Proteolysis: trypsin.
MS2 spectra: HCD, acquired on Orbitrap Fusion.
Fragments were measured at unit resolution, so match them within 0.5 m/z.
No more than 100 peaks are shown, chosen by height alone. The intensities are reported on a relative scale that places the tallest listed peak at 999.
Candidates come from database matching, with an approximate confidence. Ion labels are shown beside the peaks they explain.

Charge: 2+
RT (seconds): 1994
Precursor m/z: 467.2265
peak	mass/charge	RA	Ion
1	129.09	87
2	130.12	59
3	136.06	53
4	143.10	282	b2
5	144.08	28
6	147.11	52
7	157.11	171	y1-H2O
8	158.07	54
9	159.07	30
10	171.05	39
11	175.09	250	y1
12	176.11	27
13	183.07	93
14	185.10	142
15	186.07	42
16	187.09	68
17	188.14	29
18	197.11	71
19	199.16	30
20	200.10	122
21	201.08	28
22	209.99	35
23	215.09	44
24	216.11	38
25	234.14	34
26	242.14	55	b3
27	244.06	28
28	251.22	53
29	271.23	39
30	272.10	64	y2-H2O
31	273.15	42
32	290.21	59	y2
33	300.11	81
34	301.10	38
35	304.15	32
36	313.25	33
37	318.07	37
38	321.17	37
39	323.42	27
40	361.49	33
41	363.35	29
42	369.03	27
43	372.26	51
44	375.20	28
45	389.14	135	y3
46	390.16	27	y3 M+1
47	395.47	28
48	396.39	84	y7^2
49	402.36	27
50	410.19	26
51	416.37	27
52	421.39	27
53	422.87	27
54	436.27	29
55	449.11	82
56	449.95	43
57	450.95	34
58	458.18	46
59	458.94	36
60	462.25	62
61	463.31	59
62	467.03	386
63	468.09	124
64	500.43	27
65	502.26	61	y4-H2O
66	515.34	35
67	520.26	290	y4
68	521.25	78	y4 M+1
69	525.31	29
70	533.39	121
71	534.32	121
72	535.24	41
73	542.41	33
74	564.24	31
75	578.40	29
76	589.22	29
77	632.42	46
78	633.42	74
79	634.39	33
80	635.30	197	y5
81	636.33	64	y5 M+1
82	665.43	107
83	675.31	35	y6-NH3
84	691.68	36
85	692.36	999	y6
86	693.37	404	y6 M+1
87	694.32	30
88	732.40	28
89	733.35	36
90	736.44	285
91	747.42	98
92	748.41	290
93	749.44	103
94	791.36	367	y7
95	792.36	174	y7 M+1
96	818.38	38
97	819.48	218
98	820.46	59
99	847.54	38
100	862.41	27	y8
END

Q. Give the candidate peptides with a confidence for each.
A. AAVGDMVDR
Estimated probability: 99%

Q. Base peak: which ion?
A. m/z 692.36 corresponds to y6, i.e. the last 6 residues (GDMVDR), charge 1+.

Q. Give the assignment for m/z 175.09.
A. m/z 175.09 = y1; the last residue (R), charge 1+.

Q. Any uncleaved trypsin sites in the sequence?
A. There are none.

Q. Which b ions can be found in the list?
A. b2 and b3.